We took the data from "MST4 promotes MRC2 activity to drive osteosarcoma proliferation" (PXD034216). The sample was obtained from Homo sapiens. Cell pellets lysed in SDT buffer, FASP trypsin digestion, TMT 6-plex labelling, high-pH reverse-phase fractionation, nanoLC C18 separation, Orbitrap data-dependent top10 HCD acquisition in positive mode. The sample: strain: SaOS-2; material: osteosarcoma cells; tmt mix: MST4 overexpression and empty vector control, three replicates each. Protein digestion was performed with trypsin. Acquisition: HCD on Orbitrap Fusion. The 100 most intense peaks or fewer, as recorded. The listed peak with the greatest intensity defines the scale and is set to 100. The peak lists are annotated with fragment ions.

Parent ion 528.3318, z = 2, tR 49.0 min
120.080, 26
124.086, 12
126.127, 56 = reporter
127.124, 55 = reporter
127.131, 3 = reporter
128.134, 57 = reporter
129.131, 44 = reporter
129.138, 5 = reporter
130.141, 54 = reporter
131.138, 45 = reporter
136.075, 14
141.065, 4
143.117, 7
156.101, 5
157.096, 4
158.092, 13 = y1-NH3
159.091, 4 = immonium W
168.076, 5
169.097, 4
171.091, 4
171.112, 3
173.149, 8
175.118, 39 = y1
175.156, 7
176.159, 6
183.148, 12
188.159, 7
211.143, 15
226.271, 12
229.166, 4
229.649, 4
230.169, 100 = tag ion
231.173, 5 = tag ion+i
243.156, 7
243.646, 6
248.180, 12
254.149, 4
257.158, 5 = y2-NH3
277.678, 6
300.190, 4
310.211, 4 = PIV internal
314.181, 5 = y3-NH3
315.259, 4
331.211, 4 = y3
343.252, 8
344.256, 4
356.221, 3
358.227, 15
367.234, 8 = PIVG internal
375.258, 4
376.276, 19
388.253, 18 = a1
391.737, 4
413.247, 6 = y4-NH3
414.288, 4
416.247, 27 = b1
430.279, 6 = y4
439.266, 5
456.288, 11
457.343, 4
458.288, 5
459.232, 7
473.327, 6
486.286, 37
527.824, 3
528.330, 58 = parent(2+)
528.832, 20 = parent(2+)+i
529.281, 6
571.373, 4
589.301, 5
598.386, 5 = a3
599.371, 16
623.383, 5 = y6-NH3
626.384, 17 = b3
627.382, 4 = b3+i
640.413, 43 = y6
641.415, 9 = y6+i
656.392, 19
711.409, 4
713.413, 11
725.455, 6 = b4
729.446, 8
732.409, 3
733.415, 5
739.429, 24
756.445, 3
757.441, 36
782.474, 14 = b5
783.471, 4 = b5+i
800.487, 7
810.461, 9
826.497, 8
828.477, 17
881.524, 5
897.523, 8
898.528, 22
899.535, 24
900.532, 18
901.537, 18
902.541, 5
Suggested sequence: (+229.16)-WPIVGVR
Reliability: 99%
Calculated mass: 1054.6490 Da
Precursor error: +0.0 ppm
Share of listed intensity explained: 54%
Bonds covered: 5 of 6
Organism: Homo sapiens
Precursor neutral mass: 1054.649 Da